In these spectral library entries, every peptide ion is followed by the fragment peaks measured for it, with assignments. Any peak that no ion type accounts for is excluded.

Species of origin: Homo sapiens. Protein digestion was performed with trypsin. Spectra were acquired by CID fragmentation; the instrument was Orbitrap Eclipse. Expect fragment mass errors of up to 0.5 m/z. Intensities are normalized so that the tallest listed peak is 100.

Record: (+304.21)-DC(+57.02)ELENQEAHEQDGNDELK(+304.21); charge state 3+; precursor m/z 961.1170
<peaks>
420.27;34 [b1]
451.35;37 [y1]
452.28;13 [y1 13C]
564.49;14 [y2]
675.52;15 [y3-H2O]
693.41;44 [y3]
709.34;42 [b3]
710.37;11 [b3 13C]
745.24;35 [y10²⁺]
766.11;53 [b10²⁺]
780.58;30 [y11²⁺]
808.54;15 [y4]
822.51;30 [b4]
830.29;43 [b11²⁺]
894.76;47 [b12²⁺]
922.63;22 [y5]
979.55;59 [y6]
1094.94;100 [b16²⁺]
1159.80;32 [b17²⁺]
1205.65;36 [y8-NH3]
1206.58;18 [y8-NH3 13C]
1222.79;54 [y8]
1232.01;27 [y18²⁺]
1322.62;62 [b8]
1323.63;38 [b8 13C]
1333.67;14 [y9-H2O]
1334.68;17 [y9-NH3]
1351.84;29 [y9]
1393.72;84 [b9]
1394.89;45 [b9 13C]
</peaks>
ID confidence: 99%

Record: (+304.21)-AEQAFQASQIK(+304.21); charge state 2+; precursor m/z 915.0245
<peaks>
376.28;17 [b1]
451.34;94 [y1]
505.34;25 [b2]
564.36;18 [y2]
633.34;60 [b3]
692.48;43 [y3]
704.35;50 [b4]
705.34;16 [b4 13C]
779.57;62 [y4]
850.59;71 [y5]
978.64;52 [y6]
979.54;64 [b6]
1050.55;58 [b7]
1125.74;53 [y7]
1137.69;42 [b8]
1179.82;16 [y8-NH3]
1196.81;41 [y8]
1265.72;32 [b9]
1324.84;24 [y9]
1378.76;100 [b10]
1379.81;21 [b10 13C]
1453.86;25 [y10]
</peaks>
ID confidence: 99%

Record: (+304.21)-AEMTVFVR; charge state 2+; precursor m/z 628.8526
<peaks>
257.20;10 [y2-NH3]
376.33;32 [b1]
404.30;35 [y3-NH3]
421.27;8 [y3]
505.38;55 [b2]
520.43;13 [y4]
619.91;63 [precursor-H2O²⁺]
621.34;14 [y5]
636.36;12 [b3]
719.42;33 [b4-H2O]
737.43;40 [b4]
752.49;74 [y6]
808.55;8 [a5]
818.53;22 [b5-H2O]
836.55;100 [b5]
881.50;57 [y7]
882.49;12 [y7 13C]
983.58;95 [b6]
1082.64;74 [b7]
1083.59;12 [b7 13C]
</peaks>
ID confidence: 99%

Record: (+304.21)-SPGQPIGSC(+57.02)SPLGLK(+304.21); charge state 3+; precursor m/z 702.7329
<peaks>
392.28;29 [b1]
416.52;42 [y5²⁺]
451.32;100 [y1]
452.28;23 [y1 13C]
459.99;18 [y6²⁺]
471.48;19 [b7²⁺]
505.96;9 [b8-H2O²⁺]
564.48;28 [y2]
565.46;10 [y2 13C]
583.60;12 [y8²⁺]
612.08;26 [y9²⁺]
621.47;50 [y3]
622.45;25 [y3 13C]
674.35;58 [b4]
675.44;28 [b4 13C]
717.18;13 [y11²⁺]
734.59;12 [y4]
743.76;24 [b12²⁺]
772.30;37 [b13²⁺]
814.54;11 [y5-NH3]
828.90;50 [b14²⁺]
831.63;36 [y5]
884.56;24 [b6]
918.70;13 [y6]
1275.71;13 [b10]
</peaks>
ID confidence: 99%

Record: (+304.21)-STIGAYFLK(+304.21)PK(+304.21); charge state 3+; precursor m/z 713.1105
<peaks>
451.39;10 [y1]
547.44;11 [y4²⁺]
548.36;73 [y2]
549.35;4 [y2 13C]
606.46;6 [b3]
620.96;11 [y5²⁺]
663.46;8 [b4]
702.48;4 [y6²⁺]
734.49;7 [b5]
766.63;7 [y8²⁺]
795.58;100 [b9²⁺]
897.57;13 [b6]
898.76;6 [b6 13C]
980.78;6 [y3]
1044.71;6 [b7]
1157.67;7 [b8]
1590.06;4 [b9]
</peaks>
ID confidence: 99%

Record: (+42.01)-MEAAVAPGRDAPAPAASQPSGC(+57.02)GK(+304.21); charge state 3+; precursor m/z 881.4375
<peaks>
303.02;31 [b2]
374.32;19 [b3]
445.13;34 [b4]
451.31;60 [y1]
455.48;21 [y6²⁺]
508.42;14 [y2]
544.31;72 [b5]
615.32;41 [b6]
724.75;18 [b15²⁺]
794.39;21 [y5-H2O or b17-H2O²⁺]
803.41;19 [b17²⁺]
812.44;14 [y5]
909.54;100 [y6]
910.42;45 [y6 13C]
925.56;23 [b9]
1014.96;91 [y18²⁺]
1050.40;97 [y19²⁺]
1100.00;43 [y20²⁺]
1111.45;32 [b11]
1112.54;16 [b11 13C]
1279.62;37 [b13]
1280.66;36 [b13 13C]
1447.81;14 [b15]
1605.74;15 [b17]
</peaks>
ID confidence: 99%